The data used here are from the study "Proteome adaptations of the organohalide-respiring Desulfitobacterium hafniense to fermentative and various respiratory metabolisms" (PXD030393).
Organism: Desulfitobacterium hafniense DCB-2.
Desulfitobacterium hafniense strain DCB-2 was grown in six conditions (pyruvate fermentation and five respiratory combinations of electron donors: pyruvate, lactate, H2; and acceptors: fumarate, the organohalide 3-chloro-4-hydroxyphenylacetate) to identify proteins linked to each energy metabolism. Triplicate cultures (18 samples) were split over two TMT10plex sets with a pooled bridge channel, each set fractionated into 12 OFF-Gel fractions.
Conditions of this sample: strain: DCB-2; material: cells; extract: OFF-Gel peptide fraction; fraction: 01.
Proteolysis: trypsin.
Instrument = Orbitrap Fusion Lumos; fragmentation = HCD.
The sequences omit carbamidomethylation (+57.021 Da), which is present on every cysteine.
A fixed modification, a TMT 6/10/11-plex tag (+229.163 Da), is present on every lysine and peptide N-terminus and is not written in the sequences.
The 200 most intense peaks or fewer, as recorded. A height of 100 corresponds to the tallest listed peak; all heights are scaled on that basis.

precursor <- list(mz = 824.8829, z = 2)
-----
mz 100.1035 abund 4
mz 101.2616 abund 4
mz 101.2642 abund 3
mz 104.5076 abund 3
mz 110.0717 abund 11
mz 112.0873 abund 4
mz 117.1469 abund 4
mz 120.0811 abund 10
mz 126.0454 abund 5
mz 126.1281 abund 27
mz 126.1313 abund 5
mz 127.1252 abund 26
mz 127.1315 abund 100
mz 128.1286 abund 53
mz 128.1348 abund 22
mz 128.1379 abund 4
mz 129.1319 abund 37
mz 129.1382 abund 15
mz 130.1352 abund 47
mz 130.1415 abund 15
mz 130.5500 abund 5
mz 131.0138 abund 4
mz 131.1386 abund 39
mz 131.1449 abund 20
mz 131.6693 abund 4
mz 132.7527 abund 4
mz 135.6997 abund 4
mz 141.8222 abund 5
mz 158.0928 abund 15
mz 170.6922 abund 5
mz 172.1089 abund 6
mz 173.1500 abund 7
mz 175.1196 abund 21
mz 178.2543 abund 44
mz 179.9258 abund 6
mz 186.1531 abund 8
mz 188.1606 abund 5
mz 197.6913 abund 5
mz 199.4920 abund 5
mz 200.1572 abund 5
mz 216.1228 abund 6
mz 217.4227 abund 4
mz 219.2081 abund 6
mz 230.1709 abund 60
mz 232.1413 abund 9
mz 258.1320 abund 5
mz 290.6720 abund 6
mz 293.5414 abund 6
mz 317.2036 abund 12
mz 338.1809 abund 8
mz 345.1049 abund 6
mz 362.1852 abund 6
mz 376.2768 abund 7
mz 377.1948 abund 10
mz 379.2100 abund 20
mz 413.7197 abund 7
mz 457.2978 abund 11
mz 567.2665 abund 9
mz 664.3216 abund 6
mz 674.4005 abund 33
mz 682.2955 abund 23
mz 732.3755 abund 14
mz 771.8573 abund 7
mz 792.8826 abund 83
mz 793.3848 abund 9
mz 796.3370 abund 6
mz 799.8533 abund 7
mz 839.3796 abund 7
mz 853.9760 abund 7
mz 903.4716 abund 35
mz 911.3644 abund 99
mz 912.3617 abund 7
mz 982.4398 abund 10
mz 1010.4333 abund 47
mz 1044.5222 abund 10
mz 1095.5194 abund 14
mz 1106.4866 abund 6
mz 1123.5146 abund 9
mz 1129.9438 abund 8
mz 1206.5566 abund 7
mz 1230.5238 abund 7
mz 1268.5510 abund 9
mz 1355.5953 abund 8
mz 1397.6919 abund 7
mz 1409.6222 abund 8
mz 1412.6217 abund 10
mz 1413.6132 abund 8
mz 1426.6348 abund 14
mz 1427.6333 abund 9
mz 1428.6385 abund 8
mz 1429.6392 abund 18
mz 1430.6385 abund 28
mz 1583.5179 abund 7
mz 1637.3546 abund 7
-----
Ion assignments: 127.1315 [reporter] | 911.3644 [b_6] | 792.8826 [prec-CH4SO++] | 230.1709 [intact tag] | 128.1286 [reporter] | 130.1352 [reporter] | 1010.4333 [b_7] | 131.1386 [reporter] | 129.1319 [reporter] | 903.4716 [y_8-CH4SO] | 674.4005 [y_6-CH4SO] | 126.1281 [reporter] | 127.1252 [reporter] | 682.2955 [b_4] | 128.1348 [reporter] | 175.1196 [y_1] | 379.2100 [y_3] | 131.1449 [reporter] | 129.1382 [reporter] | 158.0928 [y_1-NH3] | 130.1415 [reporter] | 1095.5194 [a_8] | 317.2036 [b_1] | 982.4398 [a_7] | 120.0811 [Imm-F] | 567.2665 [b_3] | 1123.5146 [b_8] | 793.3848 [prec-CH4SO++ isotope] | 232.1413 [y_2] | 912.3617 [b_6 isotope] | 1206.5566 [b_9-CH4SO] | 796.3370 [b_5] | 362.1852 [y_3-NH3] | 1106.4866 [b_8-NH3] | 345.1049 [DND internal] | 126.1313 [reporter] | 128.1379 [reporter] | 112.0873 [Imm-R-NH3]
Assignment: SSM(+31.99)DNDVIM(+15.99)FGR (0.90)
Theoretical neutral mass: 1647.7435 Da | Bonds covered: 10 of 11 | Protein: Uncharacterized protein (Dhaf_0245, B8G0P4) | Observed mass: 1647.751 Da | Stretches of unproven order: S2-M3